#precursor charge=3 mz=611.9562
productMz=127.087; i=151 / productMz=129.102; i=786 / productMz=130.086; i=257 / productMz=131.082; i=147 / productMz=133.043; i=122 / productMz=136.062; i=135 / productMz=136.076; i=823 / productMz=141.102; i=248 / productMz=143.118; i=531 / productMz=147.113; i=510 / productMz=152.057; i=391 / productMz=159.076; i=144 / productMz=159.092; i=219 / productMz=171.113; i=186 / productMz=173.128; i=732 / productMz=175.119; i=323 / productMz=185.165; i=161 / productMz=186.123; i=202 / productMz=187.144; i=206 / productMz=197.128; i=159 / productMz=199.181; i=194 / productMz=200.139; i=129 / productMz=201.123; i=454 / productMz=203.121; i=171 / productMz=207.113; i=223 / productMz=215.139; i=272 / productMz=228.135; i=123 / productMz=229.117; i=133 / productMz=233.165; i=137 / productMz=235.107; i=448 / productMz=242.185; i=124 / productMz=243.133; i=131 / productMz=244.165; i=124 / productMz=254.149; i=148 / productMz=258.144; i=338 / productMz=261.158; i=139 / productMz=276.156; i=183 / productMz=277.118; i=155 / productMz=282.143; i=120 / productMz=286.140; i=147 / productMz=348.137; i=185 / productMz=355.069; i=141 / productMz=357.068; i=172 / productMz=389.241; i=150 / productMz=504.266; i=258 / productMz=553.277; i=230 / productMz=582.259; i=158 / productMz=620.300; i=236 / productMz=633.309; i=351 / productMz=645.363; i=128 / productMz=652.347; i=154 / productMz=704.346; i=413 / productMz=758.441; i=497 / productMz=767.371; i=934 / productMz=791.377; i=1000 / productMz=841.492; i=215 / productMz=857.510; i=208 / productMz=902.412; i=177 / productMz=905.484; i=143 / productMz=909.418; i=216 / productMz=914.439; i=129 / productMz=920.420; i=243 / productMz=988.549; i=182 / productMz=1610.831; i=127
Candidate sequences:
#1 [+57.0215]-KFGYVDFESAEDLEK [0.75]
#2 K[+57.0215]FGYVDFESAEDLEK [0.10]
Localization is not certain.
Precursor neutral mass: 1832.847 Da
Fragment annotation (best match): 129.102 y1-H2O, 130.086 y1-NH3, 136.076 immonium Y, 147.113 y1, 186.123 b1, 258.144 y2-H2O, 276.156 y2, 389.241 y3, 504.266 y4, 553.277 b4, 633.309 y5, 652.347 b5, 704.346 y6, 767.371 b6, 791.377 y7, 902.412 y8-H2O, 914.439 b7, 920.420 y8

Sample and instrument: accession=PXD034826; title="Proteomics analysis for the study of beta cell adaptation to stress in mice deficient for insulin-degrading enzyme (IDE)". The biological material was derived from Mus musculus. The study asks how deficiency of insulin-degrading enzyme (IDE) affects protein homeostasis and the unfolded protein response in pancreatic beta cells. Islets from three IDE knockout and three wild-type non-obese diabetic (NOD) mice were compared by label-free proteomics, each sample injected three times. Recorded for this sample: strain: NOD; material: pancreatic islets. Enzyme: trypsin. Spectra from timsTOF. Peaks come from MaxQuant's processed lists, in which most multiply charged fragments are given as 1+.